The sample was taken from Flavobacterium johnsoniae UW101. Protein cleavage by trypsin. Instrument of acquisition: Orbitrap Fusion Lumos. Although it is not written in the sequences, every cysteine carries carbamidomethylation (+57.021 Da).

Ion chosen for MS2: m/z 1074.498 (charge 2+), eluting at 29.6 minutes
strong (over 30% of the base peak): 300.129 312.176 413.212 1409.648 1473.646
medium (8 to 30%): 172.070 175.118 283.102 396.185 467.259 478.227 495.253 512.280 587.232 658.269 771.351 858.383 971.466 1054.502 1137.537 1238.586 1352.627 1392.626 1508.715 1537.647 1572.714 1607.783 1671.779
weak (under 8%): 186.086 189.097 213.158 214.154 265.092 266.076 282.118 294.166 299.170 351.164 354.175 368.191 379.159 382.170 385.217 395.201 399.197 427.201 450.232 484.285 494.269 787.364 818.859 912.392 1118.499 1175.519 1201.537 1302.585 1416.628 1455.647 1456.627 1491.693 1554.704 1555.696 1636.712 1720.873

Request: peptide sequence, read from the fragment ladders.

From precursor m/z 1074.498 and charge 2+, the neutral mass comes to 2146.981 Da.

The y series goes from the C-terminus, and its starting value is water plus a proton (19.018):
y1 175.118: +156.100 = R
y2 312.176: +137.058 = H
y3 427.201: +115.025 = D
y4 587.232: +160.031 = C(+57.02)
y5 658.269: +71.037 = A
y6 771.351: +113.082 = L/I
y7 858.383: +87.032 = S
y8 971.466: +113.083 = L/I
y9 1118.499: +147.033 = M(+15.99)
y? 1537.647: +419.148 = a gap, not read here
y? 1636.712: +99.065 = V
From the last y ion up to MH+: 511.28 = a gap, not read here

With a proton (1.007) as the starting point, the b ladder from the N-terminus reads:
b2 172.070: +171.063 = possibly G + N
b3 300.129: +128.059 = Q
b4 413.212: +113.083 = L/I
b5 512.280: +99.068 = V

Putting the steps together: {171.063}QLVV{419.148}M[+15.9949]LSLACDHR. This is not a full sequence. I and L are not distinguished.

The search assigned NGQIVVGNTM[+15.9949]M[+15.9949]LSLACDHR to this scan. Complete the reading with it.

The gap of 171.063 is NG, calculated 171.064.
The gap of 419.148 is GNTM[+15.9949], calculated 419.147.
The whole peptide comes to 2146.992 Da, against 2146.981 measured.

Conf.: 0.99
Explained peaks:
172.070	b(2)
175.118	y(1)
186.086	internal GQ
213.158	internal IV
282.118	b(3)-H2O
283.102	b(3)-NH3
294.166	y(2)-H2O
299.170	internal GQI
300.129	b(3)
312.176	y(2)
385.217	a(4)
395.201	b(4)-H2O
396.185	b(4)-NH3
413.212	b(4)
427.201	y(3)
484.285	a(5)
494.269	b(5)-H2O
495.253	b(5)-NH3
512.280	b(5)
587.232	y(4)
658.269	y(5)
771.351	y(6)
818.859	y(14)²⁺
858.383	y(7)
971.466	y(8)
1054.502	y(9)-CH4SO
1118.499	y(9)
1201.537	y(10)-CH4SO
1302.585	y(11)-CH4SO
1416.628	y(12)-CH4SO
1473.646	y(13)-CH4SO
1537.647	y(13)
1572.714	y(14)-CH4SO
1636.712	y(14)
1671.779	y(15)-CH4SO